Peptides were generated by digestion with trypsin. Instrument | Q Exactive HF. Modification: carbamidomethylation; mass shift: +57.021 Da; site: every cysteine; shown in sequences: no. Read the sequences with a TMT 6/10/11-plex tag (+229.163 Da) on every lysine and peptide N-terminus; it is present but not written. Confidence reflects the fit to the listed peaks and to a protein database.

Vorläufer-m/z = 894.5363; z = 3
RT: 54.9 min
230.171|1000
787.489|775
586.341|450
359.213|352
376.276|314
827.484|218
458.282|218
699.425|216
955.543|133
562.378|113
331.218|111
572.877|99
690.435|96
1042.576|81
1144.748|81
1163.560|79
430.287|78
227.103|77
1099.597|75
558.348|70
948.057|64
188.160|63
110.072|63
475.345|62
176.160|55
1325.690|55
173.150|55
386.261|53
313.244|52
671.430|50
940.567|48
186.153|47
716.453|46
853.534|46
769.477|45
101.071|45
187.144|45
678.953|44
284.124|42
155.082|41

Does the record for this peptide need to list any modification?
No, nothing to report.

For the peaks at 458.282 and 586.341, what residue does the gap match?
The difference is 128.059, which corresponds to glutamine (Q), residue mass 128.059.

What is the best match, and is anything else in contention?
EVQLQQSGPELVKPGASVK
Estimated confidence: 99%
Also possible: none

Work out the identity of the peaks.
230.171 (cleaved tag), 787.489 (y6), 586.341 (b3), 359.213 (b1), 376.276 (y1), 827.484 (b5), 458.282 (b2), 699.425 (b4), 955.543 (b6), 562.378 (y3), 331.218 (a1), 572.877 (y7^2+), 690.435 (y5), 1042.576 (b7), 1144.748 (y7), 430.287 (a2), 227.103 (int(PE)), 1099.597 (b8), 558.348 (a3), 948.057 (b13^2+), 475.345 (y2), 1325.690 (b10), 671.430 (a4), 769.477 (y6-H2O), 101.071 (immonium Q), 678.953 (y9^2+), 284.124 (int(GPE)), 155.082 (int(GP))

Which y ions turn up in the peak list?
y1, y2, y3, y5, y6, y7 and y9.

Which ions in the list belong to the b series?
b1, b2, b3, b4, b5, b6, b7, b8, b10 and b13.

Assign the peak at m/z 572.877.
Assignment for m/z 572.877: y7^2+, i.e. the last 7 residues (KPGASVK), charge 2+.

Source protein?
Ig heavy chain V region AC38 205.12 (P06330), residues 1 to 19; the same sequence is also encoded elsewhere (other genes: 15).